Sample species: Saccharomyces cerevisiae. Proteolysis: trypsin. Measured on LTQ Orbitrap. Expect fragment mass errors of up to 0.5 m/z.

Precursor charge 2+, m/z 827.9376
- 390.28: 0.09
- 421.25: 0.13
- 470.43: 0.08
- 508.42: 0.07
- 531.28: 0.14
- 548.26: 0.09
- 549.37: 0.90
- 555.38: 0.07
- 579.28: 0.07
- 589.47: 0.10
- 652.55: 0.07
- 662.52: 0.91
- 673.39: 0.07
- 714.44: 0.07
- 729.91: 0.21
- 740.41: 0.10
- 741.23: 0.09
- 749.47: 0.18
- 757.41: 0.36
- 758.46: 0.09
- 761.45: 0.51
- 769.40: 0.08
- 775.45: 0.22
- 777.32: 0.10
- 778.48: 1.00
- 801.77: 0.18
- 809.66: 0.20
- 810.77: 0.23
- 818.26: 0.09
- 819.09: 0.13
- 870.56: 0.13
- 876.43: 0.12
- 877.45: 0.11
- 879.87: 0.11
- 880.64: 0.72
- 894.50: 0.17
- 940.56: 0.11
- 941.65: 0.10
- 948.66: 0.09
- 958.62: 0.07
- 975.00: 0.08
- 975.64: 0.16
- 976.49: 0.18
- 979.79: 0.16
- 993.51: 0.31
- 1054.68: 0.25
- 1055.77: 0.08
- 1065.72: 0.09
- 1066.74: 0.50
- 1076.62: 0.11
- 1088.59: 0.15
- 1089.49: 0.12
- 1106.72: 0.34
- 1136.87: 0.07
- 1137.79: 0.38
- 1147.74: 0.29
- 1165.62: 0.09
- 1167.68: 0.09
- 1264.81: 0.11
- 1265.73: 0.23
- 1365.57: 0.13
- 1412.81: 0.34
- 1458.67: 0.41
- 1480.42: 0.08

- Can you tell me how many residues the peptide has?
  14 residues long.

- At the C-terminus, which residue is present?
  R, that is, arginine.

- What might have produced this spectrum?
  NQFQASVLVIQMDR[Label:13C(6)], probability 99%

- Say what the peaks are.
  b_3 (390.28) | y_4 (555.38) | b_5 (589.47) | y_6-H2O (749.47) | b_7-H2O (757.41) | b_7 (775.45) | prec-H2O(2+) (819.09) | b_8-H2O (870.56) | y_7 (880.64) | y_8 (979.79) | y_9 (1066.74) | y_10 (1137.79) | y_11 (1265.73) | y_12 (1412.81)

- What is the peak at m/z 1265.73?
  The peak at m/z 1265.73 is y_11: the last 11 residues (QASVLVIQMDR), charge 1+.

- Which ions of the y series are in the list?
  y4, y7, y8, y9, y10, y11 and y12.